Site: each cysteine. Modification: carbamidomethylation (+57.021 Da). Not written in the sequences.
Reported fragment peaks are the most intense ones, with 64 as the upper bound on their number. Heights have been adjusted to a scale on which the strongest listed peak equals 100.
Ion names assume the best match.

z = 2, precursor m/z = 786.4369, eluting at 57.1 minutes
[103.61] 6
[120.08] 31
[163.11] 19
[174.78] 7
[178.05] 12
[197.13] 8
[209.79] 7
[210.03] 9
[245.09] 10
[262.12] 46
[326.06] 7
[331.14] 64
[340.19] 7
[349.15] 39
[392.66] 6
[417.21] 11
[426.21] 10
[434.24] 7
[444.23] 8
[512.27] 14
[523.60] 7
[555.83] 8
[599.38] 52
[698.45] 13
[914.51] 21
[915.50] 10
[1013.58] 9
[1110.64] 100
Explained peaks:
599.38,y5
698.45,y6 +V
914.51,y8 +SE
1013.58,y9 +V
1110.64,y10 +P
555.83,y10^2
262.12,b2 +FN
349.15,b3 +S
245.09,b2-NH3
331.14,b3-H2O
444.23,b4-H2O
197.13,internal PV
340.19,internal PEL
512.27,internal PVSEV
120.08,immonium F
Top candidate: FNSLPVSEVPELLK
Confidence: 0.99
Modified residues: none
Formula: C73H118N16O22
Share of listed intensity explained: 78%

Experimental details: Digestion protease: trypsin. For these measurements the instrument was Q Exactive and fragmentation was done by HCD.